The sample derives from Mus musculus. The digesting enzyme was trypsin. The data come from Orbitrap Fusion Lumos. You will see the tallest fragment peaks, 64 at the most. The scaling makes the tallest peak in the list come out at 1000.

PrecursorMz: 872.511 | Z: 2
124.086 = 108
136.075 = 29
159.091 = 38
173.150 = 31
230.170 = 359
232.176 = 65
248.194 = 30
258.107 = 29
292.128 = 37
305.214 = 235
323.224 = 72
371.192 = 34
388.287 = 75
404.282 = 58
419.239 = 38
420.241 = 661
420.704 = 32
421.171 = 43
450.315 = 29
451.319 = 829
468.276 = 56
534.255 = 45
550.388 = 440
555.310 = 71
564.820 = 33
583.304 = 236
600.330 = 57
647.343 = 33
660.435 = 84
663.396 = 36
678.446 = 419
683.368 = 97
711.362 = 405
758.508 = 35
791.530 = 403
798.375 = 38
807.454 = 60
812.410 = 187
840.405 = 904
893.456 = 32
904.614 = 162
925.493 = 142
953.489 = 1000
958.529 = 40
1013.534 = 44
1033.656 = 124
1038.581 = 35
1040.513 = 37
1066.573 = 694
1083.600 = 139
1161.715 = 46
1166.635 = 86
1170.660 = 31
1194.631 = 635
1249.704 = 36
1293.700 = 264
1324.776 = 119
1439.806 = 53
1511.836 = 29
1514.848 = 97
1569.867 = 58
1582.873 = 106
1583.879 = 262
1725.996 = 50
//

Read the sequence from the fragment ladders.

The 2+ precursor ion, m/z 872.511, has neutral mass 1743.007 Da.

Here is the y series, read from the C-terminus and starting from water plus a proton (19.018):
y1 451.319: +432.301 = K(+304.21)
y2 550.388: +99.069 = V
y3 678.446: +128.058 = Q
y4 791.530: +113.084 = L/I
y5 904.614: +113.084 = L/I
y6 1033.656: +129.042 = E
y7 1161.715: +128.059 = Q
y8 1324.776: +163.061 = Y
Whole peptide (MH+) minus the last y ion: 419.24 = D with the terminal +304.21

Start at 1.007 (a proton) and follow the b series from the N-terminus:
b1 420.241: +419.234 = D with the terminal +304.21
b2 583.304: +163.063 = Y
b3 711.362: +128.058 = Q
b4 840.405: +129.043 = E
b5 953.489: +113.084 = L/I
b6 1066.573: +113.084 = L/I
b7 1194.631: +128.058 = Q
b8 1293.700: +99.069 = V
Last b ion to whole peptide (MH+, less water): 432.30 = K(+304.21)

It matches [TMTpro]-DYQELLQVK[TMTpro], which is 1743.006 Da by calculation. Telling L from I takes more than these masses.

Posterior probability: 99%
Annotated peaks: y1 451.319 | y2 550.388 | y3 678.446 | y4 791.530 | y5 904.614 | y6 1033.656 | y7 1161.715 | y8 1324.776 | b1 420.241 | b2 583.304 | b3 711.362 | b4 840.405 | b5 953.489 | b6 1066.573 | b7 1194.631 | b8 1293.700 | y3-H2O 660.435 | a2 555.310 | a3 683.368 | a4 812.410 | a5 925.493 | a6 1038.581 | a7 1166.635 | int. QE 258.107 | int. YQ 292.128 | int. QEL 371.192 | int. YQE 421.171 | int. YQEL 534.255 | imm(Y) 136.075 | whole tag 305.214